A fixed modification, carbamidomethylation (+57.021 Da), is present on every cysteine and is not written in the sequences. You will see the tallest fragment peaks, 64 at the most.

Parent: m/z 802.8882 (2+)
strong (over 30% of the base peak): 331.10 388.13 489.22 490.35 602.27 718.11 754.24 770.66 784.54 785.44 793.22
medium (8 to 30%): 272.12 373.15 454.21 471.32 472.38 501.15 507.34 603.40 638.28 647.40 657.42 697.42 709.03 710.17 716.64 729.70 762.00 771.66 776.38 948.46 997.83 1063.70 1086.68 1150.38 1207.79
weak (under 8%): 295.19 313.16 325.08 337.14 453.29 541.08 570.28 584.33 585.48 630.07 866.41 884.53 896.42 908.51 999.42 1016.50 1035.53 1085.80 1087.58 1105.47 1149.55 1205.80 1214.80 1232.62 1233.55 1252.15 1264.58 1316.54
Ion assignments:
y2	272.12
b4-H2O	337.14
y3	373.15
y4	501.15
b6	570.28
y6 or b7	657.42
y7-NH3	697.42
y14-H2O++	709.03
y14++	718.11
a8	776.38
y9 or b10	948.46
y10	1035.53
b12-H2O	1086.68
y11	1149.55
y12-NH3	1233.55
b14-NH3	1316.54
Proposed sequence: LGPSTNSM[+15.9949]SGGVQTPR
Certainty: firm, 99%
Other candidates: none
Chemical formula: C64H109N21O25S
Precursor mass error: -0.4 ppm
Backbone bonds with an ion: 6 of 15
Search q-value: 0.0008
Observed mass: 1603.762 Da
Stretches of unproven order: L1-G2, P3-T5, S7-V12, P15-R16

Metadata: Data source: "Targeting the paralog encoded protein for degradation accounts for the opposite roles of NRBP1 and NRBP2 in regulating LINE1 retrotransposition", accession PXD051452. Taxon: Homo sapiens. Sample details: strain: MCF-7; material: cells; extract: immunoprecipitate, in-gel trypsin digest. enzyme=trypsin. Fragment masses are of low resolution, good to about 0.5 m/z.